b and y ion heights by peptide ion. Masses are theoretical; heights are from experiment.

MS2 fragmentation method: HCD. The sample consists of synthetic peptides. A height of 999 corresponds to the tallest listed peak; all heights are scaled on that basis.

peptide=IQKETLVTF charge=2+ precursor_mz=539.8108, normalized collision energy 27
166.086 (356) [y1]
242.150 (142) [b2]
267.134 (999) [y2]
357.213 (34) [b6 2+]
366.202 (32) [y3]
370.245 (22) [b3]
406.747 (48) [b7 2+]
457.271 (114) [b8 2+]
483.269 (11) [y8 2+]
499.287 (41) [b4]
600.335 (59) [b5]
709.377 (9) [y6]
713.419 (154) [b6]
812.488 (503) [b7]
837.472 (266) [y7]
913.535 (158) [b8]
965.530 (90) [y8]

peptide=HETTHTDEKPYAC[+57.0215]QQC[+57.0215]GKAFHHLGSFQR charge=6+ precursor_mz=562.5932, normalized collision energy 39
175.119 (273) [y1]
235.106 (32) [b4 2+]
267.109 (361) [b2]
303.178 (38) [y2]
303.635 (121) [b5 2+]
354.159 (60) [b6 2+]
368.156 (82) [b3]
392.848 (31) [b10 3+]
411.672 (158) [b7 2+]
422.725 (213) [y7 2+]
450.246 (49) [y3]
469.204 (136) [b4]
470.881 (50) [b12 3+]
476.194 (79) [b8 2+]
491.254 (30) [y8 2+]
524.225 (67) [b13 3+]
537.278 (280) [y4]
540.241 (76) [b9 2+]
564.789 (25) [y9 2+]
566.911 (41) [b14 3+]
594.299 (999) [y5]
600.307 (87) [y10 2+]
606.263 (55) [b5]
654.305 (27) [y16 3+]
670.299 (44) [b11 2+]
692.865 (68) [y12 2+]
705.818 (47) [b12 2+]
707.383 (666) [y6]
772.881 (79) [y13 2+]
822.338 (65) [b7]
844.442 (293) [y7]
951.380 (66) [b8]
981.501 (87) [y8]
1016.473 (28) [y17 2+]
1079.475 (29) [b9]
1128.570 (47) [y9]
1199.607 (41) [y10]

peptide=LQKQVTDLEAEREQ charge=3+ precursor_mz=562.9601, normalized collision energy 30
147.076 (63) [y1]
242.150 (179) [b2]
276.119 (12) [y2]
299.190 (10) [b5 2+]
316.654 (48) [y5 2+]
349.713 (32) [b6 2+]
370.245 (23) [b3]
381.175 (11) [y6 2+]
407.227 (244) [b7 2+]
432.220 (121) [y3]
437.717 (28) [y7 2+]
463.769 (72) [b8 2+]
498.303 (78) [b4]
528.290 (51) [b9 2+]
545.754 (7) [y9 2+]
561.263 (309) [y4]
563.809 (21) [b10 2+]
597.372 (77) [b5]
632.300 (999) [y5]
659.318 (7) [y11 2+]
698.420 (38) [b6]
706.381 (16) [b12 2+]
723.365 (189) [y12 2+]
761.342 (683) [y6]
770.902 (30) [b13 2+]
787.394 (36) [y13 2+]
813.446 (218) [b7]
874.427 (151) [y7]
926.531 (52) [b8]
989.453 (138) [y8]
1055.573 (12) [b9]
1090.501 (40) [y9]
1189.570 (20) [y10]
1317.628 (8) [y11]

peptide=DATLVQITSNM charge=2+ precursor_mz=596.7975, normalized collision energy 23
150.058 (849) [y1]
187.071 (164) [b2]
264.101 (478) [y2]
288.119 (398) [b3]
351.133 (328) [y3]
401.203 (638) [b4]
452.181 (929) [y4]
500.271 (999) [b5]
565.265 (620) [y5]
628.330 (457) [b6]
693.324 (747) [y6]
741.414 (558) [b7]
792.392 (267) [y7]
842.462 (218) [b8]
905.476 (81) [y8]
929.494 (94) [b9]
1006.524 (72) [y9]
1043.537 (95) [b10]

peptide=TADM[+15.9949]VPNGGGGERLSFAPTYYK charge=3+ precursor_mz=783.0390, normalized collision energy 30
147.113 (60) [y1]
173.092 (48) [b2]
288.119 (106) [b3]
310.176 (85) [y2]
435.154 (176) [b4]
473.239 (40) [y3]
534.223 (55) [b5]
671.340 (115) [y5]
742.377 (31) [y6]
744.878 (13) [y13 2+]
773.388 (27) [y14 2+]
801.899 (53) [y15 2+]
858.921 (46) [y16 2+]
889.445 (17) [y7]
907.447 (999) [y17 2+]
956.981 (98) [y18 2+]
1030.499 (33) [y19 2+]
1088.012 (45) [y20 2+]

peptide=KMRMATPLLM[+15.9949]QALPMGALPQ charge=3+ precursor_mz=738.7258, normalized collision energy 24
147.076 (89) [y1]
244.129 (999) [y2]
357.213 (32) [y3]
595.316 (7) [b10 2+]
659.346 (17) [b11 2+]
694.864 (28) [b12 2+]
713.365 (35) [y7]
751.406 (122) [b13 2+]
799.933 (8) [b14 2+]
865.453 (13) [b15 2+]
893.964 (30) [b16 2+]
897.486 (20) [y9]
929.482 (179) [b17 2+]
978.017 (15) [y18 2+]
986.024 (767) [b18 2+]
1034.551 (8) [b19 2+]
1501.805 (19) [b13]

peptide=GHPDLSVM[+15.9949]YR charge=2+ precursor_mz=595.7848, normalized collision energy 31
175.119 (21) [y1]
195.088 (999) [b2]
292.140 (7) [b3]
338.182 (10) [y2]
407.167 (14) [b4]
485.218 (10) [y3]
498.745 (93) [y8 2+]
520.251 (9) [b5]
567.274 (13) [y9 2+]
584.286 (19) [y4]
671.318 (57) [y5]
706.352 (3) [b7]
784.402 (120) [y6]
853.387 (4) [b8]
899.429 (63) [y7]
996.482 (645) [y8]

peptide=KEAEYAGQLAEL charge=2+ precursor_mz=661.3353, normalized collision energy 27
132.102 (180) [y1]
258.145 (29) [b2]
261.145 (234) [y2]
329.182 (54) [b3]
332.182 (130) [y3]
346.666 (13) [b6 2+]
375.177 (41) [b7 2+]
439.206 (235) [b8 2+]
445.266 (68) [y4]
458.225 (119) [b4]
495.748 (398) [b9 2+]
531.267 (173) [b10 2+]
595.788 (103) [b11 2+]
621.288 (164) [b5]
630.346 (28) [y6]
692.325 (256) [b6]
701.383 (30) [y7]
749.346 (99) [b7]
864.446 (15) [y8]
877.405 (999) [b8]
990.489 (748) [b9]
1061.526 (910) [b10]
1190.569 (271) [b11]

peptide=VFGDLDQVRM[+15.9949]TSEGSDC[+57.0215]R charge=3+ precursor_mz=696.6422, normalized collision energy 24
247.144 (197) [b2]
304.166 (25) [b3]
335.150 (76) [y2]
419.193 (33) [b4]
532.277 (19) [b5]
537.209 (5) [y4]
594.230 (46) [y5]
607.748 (59) [y10 2+]
639.811 (14) [b11 2+]
647.304 (5) [b6]
657.282 (44) [y11 2+]
683.327 (11) [b12 2+]
721.312 (46) [y12 2+]
723.273 (31) [y6]
747.848 (8) [b13 2+]
776.359 (6) [b14 2+]
778.825 (141) [y13 2+]
810.305 (18) [y7]
835.367 (124) [y14 2+]
874.430 (17) [b8]
877.388 (25) [b16 2+]
892.881 (60) [y15 2+]
921.391 (999) [y16 2+]
994.925 (223) [y17 2+]

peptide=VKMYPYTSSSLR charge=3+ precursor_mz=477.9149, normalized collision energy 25
175.119 (48) [y1]
188.121 (4) [y3 2+]
228.171 (78) [b2]
231.637 (17) [y4 2+]
261.641 (4) [b4 2+]
275.153 (62) [y5 2+]
288.203 (39) [y2]
310.167 (76) [b5 2+]
325.677 (74) [y6 2+]
359.211 (28) [b3]
375.235 (177) [y3]
391.699 (53) [b6 2+]
407.209 (3) [y7 2+]
442.223 (71) [b7 2+]
455.735 (152) [y8 2+]
462.267 (525) [y4]
485.739 (5) [b8 2+]
522.274 (137) [b4]
529.255 (6) [b9 2+]
537.267 (31) [y9 2+]
549.299 (999) [y5]
602.787 (4) [y10 2+]
619.327 (217) [b5]
650.347 (807) [y6]
666.834 (50) [y11 2+]
782.391 (173) [b6]
813.410 (63) [y7]
883.438 (36) [b7]
910.463 (25) [y8]
970.470 (9) [b8]
1073.526 (3) [y9]

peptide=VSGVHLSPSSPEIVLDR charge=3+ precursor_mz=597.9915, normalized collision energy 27
175.119 (61) [y1]
187.108 (26) [b2]
244.129 (3) [b3]
251.653 (10) [y4 2+]
290.146 (46) [y2]
308.195 (22) [y5 2+]
340.690 (10) [b7 2+]
343.198 (2) [b4]
389.216 (13) [b8 2+]
403.230 (214) [y3]
421.243 (999) [y7 2+]
432.732 (22) [b9 2+]
464.759 (91) [y8 2+]
476.248 (32) [b10 2+]
480.257 (37) [b5]
502.298 (375) [y4]
524.775 (28) [b11 2+]
556.801 (44) [y10 2+]
589.296 (90) [b12 2+]
593.341 (89) [b6]
600.317 (7) [y11 2+]
615.382 (351) [y5]
645.838 (41) [b13 2+]
680.373 (175) [b7]
695.372 (9) [b14 2+]
725.388 (7) [y13 2+]
744.425 (171) [y6]
777.425 (7) [b8]
803.433 (26) [y15 2+]
841.478 (284) [y7]
846.949 (51) [y16 2+]
864.457 (82) [b9]
928.510 (29) [y8]
951.489 (282) [b10]
1015.542 (14) [y9]
1112.595 (8) [y10]
1177.585 (86) [b12]
1199.627 (8) [y11]
1290.669 (9) [b13]

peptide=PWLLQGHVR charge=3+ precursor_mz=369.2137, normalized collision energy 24
175.119 (227) [y1]
206.127 (159) [y3 2+]
234.638 (107) [y4 2+]
274.187 (245) [y2]
284.139 (492) [b2]
298.667 (152) [y5 2+]
355.209 (413) [y6 2+]
397.223 (425) [b3]
411.246 (268) [y3]
411.751 (733) [y7 2+]
416.727 (80) [b7 2+]
468.268 (999) [y4]
504.791 (655) [y8 2+]
510.307 (250) [b4]
596.326 (784) [y5]
709.410 (767) [y6]
822.494 (186) [y7]

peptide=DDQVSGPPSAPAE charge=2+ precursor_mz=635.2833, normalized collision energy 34
148.060 (999) [y1]
219.098 (89) [y2]
231.061 (107) [b2]
316.150 (567) [y3]
359.120 (300) [b3]
387.187 (77) [y4]
458.188 (56) [b4]
545.220 (40) [b5]
602.242 (47) [b6]
668.325 (158) [y7]
699.294 (21) [b7]
725.346 (38) [y8]
812.378 (22) [y9]